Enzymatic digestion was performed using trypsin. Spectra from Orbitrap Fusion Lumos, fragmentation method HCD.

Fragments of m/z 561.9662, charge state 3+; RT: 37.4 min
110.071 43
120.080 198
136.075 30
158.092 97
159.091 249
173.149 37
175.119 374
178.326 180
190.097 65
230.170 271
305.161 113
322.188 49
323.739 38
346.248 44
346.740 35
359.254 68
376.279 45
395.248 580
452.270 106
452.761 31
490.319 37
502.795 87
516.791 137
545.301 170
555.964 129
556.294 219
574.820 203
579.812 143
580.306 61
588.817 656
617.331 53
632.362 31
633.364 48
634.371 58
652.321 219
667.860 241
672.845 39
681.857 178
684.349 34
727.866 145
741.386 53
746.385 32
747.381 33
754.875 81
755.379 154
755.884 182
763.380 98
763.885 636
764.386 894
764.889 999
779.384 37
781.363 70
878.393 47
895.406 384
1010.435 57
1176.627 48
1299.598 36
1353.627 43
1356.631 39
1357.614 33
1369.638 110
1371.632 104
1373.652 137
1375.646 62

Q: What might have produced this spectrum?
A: [+229.1629]-SK[+229.1629]DNEGSWFR
Conf.: 0.99

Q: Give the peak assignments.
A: 175.119 is y1, 322.188 is y2, 652.321 is y5, 781.363 is y6, 895.406 is y7, 1010.435 is y8, 684.349 is y9^2, 395.248 is b3^2, 452.270 is b4^2, 516.791 is b5^2, 545.301 is b6^2, 1176.627 is b7, 588.817 is b7^2, 681.857 is b8^2, 158.092 is y1-NH3, 305.161 is y2-NH3, 579.812 is b7-H2O^2, 580.306 is b7-NH3^2, 672.845 is b8-H2O^2, 746.385 is b9-H2O^2, 555.964 is precursor-H2O^3, 556.294 is precursor-NH3^3, 120.080 is immonium F, 159.091 is immonium W, 230.170 is whole tag

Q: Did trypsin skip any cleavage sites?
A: The sequence shows 1: after K2.

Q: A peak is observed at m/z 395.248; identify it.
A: That's b3^2 at m/z 395.248, in other words the first 3 residues (SKD), charge 2+.

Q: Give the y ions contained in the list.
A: y1, y2, y5, y6, y7, y8 and y9.